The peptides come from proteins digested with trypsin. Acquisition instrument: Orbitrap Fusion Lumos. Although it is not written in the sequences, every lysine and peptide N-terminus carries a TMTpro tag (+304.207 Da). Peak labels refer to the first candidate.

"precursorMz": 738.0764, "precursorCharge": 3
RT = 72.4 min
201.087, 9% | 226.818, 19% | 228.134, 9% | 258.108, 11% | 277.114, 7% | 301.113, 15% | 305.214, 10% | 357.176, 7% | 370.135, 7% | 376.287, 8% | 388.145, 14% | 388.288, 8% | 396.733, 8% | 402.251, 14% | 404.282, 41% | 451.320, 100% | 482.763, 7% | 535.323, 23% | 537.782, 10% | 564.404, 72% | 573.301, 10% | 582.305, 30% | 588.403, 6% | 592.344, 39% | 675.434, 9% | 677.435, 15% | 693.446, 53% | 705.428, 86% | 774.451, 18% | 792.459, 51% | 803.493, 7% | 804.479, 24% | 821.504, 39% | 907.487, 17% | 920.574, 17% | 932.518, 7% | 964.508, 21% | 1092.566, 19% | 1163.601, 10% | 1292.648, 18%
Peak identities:
201.087  int(AE)
228.134  int(VQ)
258.108  int(QE)
301.113  int(N(deam)GQ)
305.214  whole tag
357.176  int(EVQ)
376.287  a1
388.145  int(SN(deam)GQ)
402.251  y4-H2O++
404.282  b1
451.320  y1
535.323  b2
564.404  y2
592.344  b3
675.434  y3-H2O
677.435  a4
693.446  y3
705.428  b4
774.451  b5-H2O
792.459  b5
803.493  y4-H2O
804.479  y4-NH3
821.504  y4
907.487  b6
920.574  y5
964.508  b7
1092.566  b8
1163.601  b9
1292.648  b10
What it could be: {"VMGLSN(deam)GQAEVQELK": "99%"}
Modified residues: deamidation on N6
Chemical formula: C83[13C]14H164N20[15N]4O31S
Calculated mass: 2211.2066 Da
Mass error: +0.3 ppm
Backbone bonds with an ion: 14 of 14
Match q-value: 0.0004
Protein: Alanine--tRNA ligase (alaS, P61698)
Residues: 487-501
Organism: Bdellovibrio bacteriovorus